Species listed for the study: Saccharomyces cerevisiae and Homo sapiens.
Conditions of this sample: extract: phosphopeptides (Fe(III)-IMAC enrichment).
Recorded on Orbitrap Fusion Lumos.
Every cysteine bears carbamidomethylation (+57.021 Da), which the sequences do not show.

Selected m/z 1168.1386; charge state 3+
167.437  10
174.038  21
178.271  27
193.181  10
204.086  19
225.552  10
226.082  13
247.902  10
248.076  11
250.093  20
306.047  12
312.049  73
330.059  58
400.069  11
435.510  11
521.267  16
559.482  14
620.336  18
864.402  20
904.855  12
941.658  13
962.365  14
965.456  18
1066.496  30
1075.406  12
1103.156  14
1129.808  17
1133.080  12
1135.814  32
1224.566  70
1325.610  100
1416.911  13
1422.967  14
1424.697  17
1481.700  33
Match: unknown
Precursor neutral mass: 3501.394 Da